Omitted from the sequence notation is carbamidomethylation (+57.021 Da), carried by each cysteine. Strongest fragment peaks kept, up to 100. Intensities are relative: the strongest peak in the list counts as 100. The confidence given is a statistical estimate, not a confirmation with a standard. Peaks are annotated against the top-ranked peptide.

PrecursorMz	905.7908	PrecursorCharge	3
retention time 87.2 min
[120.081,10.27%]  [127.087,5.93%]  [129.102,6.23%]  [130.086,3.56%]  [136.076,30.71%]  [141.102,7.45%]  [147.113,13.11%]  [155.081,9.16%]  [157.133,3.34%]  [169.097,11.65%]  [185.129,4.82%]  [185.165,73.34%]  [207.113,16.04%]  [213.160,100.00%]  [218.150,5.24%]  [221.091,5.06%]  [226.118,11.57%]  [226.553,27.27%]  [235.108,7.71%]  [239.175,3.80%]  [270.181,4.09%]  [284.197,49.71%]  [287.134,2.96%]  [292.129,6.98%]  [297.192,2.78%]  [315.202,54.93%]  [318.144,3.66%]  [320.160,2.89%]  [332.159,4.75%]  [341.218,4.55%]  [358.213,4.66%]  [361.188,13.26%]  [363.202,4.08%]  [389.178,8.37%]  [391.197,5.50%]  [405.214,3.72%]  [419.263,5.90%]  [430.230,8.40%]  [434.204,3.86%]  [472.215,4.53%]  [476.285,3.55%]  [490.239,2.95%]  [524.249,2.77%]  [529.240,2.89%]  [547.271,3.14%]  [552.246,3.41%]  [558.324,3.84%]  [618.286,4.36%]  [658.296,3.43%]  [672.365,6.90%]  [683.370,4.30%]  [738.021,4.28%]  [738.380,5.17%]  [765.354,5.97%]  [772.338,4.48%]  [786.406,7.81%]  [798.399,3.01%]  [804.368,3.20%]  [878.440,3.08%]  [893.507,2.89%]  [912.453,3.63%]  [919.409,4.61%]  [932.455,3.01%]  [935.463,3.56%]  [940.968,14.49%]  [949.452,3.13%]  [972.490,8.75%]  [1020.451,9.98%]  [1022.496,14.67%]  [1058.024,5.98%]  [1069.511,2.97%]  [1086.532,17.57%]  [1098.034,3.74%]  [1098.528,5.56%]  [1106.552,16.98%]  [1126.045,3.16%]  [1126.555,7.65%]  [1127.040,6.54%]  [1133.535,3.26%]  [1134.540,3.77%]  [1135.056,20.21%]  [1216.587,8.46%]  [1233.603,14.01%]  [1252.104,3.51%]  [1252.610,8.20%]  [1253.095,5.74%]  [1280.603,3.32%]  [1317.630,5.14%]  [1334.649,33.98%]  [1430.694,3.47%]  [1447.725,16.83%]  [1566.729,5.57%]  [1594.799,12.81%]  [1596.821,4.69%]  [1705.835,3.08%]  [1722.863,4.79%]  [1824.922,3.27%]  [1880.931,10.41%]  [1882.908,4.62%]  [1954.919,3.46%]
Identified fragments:
immonium F: 120.081
int. GP-CO: 127.087
y1-H2O: 129.102
y1-NH3: 130.086
immonium Y: 136.076
int. PA-CO: 141.102
y1: 147.113
int. GP: 155.081
int. LA-CO: 157.133
int. PA: 169.097
int. LA: 185.129
a2: 185.165
int. AY-CO: 207.113
b2: 213.160
y2: 218.150
int. YG: 221.091
int. GPA: 226.118
int. AY: 235.108
b3: 284.197
int. GTQ: 287.134
int. AYG: 292.129
y3-H2O: 297.192
y3: 315.202
int. YGP: 318.144
int. PAY: 332.159
int. LAYG: 405.214
y4: 430.230
int. GTQF: 434.204
int. NNKD: 472.215
y5: 558.324
int. PAYGTQ: 618.286
b7: 672.365
y7: 786.406
y15^2: 912.453
y16-NH3^2: 932.455
y16^2: 940.968
y8: 972.490
y17^2: 1022.496
y18^2: 1058.024
y9-NH3: 1069.511
y9: 1086.532
y19-NH3^2: 1098.034
y19-NH3^2 M+1: 1098.528
y19^2: 1106.552
y20-H2O^2: 1126.045
y20-H2O^2 M+1: 1126.555
y20^2: 1135.056
y21^2: 1216.587
y10: 1233.603
y22^2: 1252.104
y22^2 M+1: 1252.610
y11-NH3: 1317.630
y11: 1334.649
y12-NH3: 1430.694
y12: 1447.725
y13: 1594.799
y14-NH3: 1705.835
y14: 1722.863
y16: 1880.931
ID: VLAYGPAYGTQFITFNWNNKDPAK
Probability: 99%
Modified residues: none
Theoretical neutral mass: 2714.3493 Da
Matched intensity: 78%
Backbone bonds with an ion: 21 of 23
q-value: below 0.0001
Protein match: ABC-type dipeptide transport system, periplasmic component (Ferpe_1837, H9UEE5)
Location: 294-317
Protein's organism: Fervidobacterium pennivorans
Order taken from the database: V1-L2

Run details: The analysed material came from Fervidobacterium pennivorans DSM 9078. Proteins were subjected to digestion with trypsin. MS used: Orbitrap Exploris 480.